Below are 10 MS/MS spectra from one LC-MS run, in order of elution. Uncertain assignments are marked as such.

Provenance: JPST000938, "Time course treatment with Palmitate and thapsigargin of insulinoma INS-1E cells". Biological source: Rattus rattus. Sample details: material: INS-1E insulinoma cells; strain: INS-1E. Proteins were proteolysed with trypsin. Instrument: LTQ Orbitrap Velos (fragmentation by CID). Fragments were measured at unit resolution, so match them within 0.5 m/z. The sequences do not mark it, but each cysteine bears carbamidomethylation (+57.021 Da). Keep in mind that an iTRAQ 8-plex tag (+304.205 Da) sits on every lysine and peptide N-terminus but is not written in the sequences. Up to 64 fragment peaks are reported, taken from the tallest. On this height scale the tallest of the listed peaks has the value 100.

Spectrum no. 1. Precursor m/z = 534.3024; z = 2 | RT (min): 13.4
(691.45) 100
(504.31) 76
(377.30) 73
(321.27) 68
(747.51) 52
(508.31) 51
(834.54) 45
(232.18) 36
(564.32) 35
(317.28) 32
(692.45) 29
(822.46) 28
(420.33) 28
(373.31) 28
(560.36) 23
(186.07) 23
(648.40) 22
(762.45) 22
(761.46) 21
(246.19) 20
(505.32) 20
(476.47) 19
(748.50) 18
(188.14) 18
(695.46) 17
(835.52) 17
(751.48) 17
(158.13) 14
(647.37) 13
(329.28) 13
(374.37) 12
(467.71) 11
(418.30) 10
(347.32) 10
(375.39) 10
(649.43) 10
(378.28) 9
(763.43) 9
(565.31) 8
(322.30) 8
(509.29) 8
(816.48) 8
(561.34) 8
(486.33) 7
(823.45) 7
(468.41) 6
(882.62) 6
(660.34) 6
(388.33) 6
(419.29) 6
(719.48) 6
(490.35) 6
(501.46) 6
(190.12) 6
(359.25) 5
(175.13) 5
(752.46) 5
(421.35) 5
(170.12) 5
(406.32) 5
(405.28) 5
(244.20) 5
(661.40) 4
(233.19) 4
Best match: none found

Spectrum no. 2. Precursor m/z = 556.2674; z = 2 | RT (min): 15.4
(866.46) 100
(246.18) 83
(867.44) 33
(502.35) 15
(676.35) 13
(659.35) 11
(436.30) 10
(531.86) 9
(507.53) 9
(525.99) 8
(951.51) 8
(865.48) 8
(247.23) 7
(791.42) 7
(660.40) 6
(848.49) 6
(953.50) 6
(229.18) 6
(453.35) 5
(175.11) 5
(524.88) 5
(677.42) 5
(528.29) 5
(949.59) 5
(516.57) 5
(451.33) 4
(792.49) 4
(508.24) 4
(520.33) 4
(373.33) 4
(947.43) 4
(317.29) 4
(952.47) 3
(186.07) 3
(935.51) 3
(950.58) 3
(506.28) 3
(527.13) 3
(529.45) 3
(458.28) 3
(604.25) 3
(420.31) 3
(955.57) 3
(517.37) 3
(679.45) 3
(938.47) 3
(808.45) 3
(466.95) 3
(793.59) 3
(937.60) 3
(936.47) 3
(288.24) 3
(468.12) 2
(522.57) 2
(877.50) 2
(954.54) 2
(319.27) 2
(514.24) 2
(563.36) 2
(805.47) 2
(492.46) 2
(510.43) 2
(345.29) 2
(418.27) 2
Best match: not identified

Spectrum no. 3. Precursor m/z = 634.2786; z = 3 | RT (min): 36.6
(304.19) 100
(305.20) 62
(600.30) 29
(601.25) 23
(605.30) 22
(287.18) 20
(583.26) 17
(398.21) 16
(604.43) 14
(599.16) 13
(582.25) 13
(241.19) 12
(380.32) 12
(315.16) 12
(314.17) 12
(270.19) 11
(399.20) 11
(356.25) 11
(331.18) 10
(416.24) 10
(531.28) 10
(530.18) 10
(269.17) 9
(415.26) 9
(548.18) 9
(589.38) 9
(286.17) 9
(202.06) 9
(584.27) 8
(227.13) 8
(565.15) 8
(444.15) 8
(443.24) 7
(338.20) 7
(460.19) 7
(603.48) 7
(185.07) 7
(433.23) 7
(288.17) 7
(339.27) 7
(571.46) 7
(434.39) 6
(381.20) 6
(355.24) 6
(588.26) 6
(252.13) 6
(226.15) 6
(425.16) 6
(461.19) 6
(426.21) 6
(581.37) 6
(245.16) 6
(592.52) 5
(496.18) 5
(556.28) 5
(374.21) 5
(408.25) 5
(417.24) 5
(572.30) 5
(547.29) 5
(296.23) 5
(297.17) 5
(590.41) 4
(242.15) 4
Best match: no reliable match

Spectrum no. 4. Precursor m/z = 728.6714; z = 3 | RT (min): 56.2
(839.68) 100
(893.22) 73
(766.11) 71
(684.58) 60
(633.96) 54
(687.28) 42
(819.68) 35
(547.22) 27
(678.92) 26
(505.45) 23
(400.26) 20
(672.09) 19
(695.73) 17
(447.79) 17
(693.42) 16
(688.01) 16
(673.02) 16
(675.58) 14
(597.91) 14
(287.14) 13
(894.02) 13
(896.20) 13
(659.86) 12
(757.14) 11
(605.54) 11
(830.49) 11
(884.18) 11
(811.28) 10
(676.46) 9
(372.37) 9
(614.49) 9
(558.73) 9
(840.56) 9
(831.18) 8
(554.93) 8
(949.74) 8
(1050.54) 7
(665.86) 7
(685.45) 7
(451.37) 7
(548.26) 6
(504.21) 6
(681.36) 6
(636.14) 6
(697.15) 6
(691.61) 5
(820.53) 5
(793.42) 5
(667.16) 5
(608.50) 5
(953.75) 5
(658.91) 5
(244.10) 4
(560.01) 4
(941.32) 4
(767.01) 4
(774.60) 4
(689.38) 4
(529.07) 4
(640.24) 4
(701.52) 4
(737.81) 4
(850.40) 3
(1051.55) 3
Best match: not identified

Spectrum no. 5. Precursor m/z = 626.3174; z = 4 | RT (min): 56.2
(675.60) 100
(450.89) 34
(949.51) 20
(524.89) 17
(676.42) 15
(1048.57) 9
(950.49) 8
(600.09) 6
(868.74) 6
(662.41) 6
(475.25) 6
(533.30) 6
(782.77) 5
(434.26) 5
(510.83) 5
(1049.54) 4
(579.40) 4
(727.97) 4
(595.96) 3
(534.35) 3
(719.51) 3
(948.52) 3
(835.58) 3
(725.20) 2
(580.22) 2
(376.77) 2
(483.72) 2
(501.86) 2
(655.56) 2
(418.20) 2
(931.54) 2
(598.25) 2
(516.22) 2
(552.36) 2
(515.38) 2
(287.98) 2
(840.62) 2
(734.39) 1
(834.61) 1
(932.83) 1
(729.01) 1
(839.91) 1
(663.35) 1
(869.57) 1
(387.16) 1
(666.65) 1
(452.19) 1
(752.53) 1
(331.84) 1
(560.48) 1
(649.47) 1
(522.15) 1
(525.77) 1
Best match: not identified

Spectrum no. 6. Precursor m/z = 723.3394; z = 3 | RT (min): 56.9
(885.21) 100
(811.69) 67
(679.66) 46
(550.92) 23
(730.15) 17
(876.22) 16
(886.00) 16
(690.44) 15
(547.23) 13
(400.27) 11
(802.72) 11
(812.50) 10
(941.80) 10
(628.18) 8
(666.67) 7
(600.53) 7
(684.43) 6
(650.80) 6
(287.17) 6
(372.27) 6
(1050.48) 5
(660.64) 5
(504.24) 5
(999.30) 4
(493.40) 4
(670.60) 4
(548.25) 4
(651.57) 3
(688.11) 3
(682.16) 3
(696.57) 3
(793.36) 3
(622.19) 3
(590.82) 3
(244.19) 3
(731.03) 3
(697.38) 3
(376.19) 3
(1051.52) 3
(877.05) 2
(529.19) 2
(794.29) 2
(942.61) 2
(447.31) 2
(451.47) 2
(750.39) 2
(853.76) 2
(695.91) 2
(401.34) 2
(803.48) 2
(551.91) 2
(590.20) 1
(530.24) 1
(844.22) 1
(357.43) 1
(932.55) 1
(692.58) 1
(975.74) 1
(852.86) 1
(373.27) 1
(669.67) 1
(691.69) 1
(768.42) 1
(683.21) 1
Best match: not identified

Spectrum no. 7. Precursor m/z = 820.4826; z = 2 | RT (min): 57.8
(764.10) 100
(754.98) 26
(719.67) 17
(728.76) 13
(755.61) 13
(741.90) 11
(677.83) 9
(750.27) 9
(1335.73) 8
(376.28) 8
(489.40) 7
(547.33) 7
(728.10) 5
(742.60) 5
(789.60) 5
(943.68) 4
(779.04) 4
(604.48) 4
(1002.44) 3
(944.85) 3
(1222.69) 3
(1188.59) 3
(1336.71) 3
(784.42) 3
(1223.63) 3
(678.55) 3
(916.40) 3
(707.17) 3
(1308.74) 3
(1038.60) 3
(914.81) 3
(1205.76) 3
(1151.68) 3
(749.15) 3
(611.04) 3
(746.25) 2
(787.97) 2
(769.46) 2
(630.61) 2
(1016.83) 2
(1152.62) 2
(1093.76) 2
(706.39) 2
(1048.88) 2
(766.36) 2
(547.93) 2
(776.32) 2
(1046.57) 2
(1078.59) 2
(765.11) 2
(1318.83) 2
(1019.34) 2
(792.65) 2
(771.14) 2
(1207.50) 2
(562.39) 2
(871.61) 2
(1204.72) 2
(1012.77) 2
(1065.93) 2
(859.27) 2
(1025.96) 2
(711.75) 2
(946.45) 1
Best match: AVPRGIPRNAER
Certainty: 0.35
Alternatives: QGFIALRDLFR (prob. 0.20)
More than one sequence is compatible with the scan.
Peaks accounted for, taking the likeliest candidate: b4 728.76, b1 376.28, y4 489.40, y6 742.60, b8 1151.68, b8 iso1 1152.62

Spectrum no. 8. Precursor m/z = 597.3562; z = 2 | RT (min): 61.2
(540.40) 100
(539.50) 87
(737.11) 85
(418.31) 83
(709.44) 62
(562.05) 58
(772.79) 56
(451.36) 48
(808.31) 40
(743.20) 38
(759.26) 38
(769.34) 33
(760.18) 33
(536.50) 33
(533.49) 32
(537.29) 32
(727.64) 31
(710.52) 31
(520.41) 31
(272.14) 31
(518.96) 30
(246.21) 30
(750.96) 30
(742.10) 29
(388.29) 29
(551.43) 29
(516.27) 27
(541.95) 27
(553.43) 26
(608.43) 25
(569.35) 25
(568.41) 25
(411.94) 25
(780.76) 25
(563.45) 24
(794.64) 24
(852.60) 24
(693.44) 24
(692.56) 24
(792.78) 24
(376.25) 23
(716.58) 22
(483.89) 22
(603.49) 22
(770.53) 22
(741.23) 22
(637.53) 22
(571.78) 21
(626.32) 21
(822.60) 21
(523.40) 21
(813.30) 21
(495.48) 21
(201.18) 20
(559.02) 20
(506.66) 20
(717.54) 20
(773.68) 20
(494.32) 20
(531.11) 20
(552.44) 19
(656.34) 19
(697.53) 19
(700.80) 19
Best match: AYRLNPR
Certainty: 0.30
Peaks accounted for: b2 539.50, b4 808.31, y2 272.14, b1 376.25

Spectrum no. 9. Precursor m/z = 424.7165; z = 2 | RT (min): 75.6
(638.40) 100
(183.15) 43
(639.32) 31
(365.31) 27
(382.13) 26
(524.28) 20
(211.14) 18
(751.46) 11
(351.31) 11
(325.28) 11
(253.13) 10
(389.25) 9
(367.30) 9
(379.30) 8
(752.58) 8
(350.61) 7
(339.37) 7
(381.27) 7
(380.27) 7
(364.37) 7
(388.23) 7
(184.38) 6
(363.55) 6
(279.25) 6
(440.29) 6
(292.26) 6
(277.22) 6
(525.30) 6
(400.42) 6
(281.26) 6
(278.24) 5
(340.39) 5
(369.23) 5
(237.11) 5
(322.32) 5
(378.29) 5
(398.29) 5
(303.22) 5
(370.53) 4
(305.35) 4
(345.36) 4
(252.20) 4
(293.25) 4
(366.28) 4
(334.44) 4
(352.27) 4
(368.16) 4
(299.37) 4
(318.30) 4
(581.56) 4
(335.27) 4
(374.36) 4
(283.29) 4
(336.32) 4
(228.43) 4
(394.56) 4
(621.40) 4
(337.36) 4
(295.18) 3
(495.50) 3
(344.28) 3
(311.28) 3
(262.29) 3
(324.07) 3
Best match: unknown

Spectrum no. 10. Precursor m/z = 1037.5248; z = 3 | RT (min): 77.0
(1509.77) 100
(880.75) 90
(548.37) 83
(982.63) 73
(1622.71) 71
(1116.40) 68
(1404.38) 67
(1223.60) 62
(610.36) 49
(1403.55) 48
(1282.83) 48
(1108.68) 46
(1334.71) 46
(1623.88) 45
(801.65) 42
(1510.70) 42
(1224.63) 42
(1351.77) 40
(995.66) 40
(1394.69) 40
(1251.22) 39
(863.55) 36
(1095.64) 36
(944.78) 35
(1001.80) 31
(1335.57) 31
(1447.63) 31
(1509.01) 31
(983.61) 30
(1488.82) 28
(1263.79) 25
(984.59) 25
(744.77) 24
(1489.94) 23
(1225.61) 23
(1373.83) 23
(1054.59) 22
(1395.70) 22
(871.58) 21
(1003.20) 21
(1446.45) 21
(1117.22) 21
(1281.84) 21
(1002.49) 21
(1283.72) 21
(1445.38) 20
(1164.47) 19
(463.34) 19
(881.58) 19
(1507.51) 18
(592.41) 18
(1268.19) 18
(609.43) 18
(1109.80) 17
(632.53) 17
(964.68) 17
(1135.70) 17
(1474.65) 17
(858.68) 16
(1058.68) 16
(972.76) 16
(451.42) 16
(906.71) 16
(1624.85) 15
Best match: TGKSYLMNCLAGQNNGFPLGCTV
Certainty: 0.60
Peaks accounted for: b4 982.63, y13 1334.71, y13 iso1 1335.57, y14 1447.63, b4 iso1 983.61, y12 1263.79, b18(2+) 1281.84, b2 463.34, b4-H2O or y9 964.68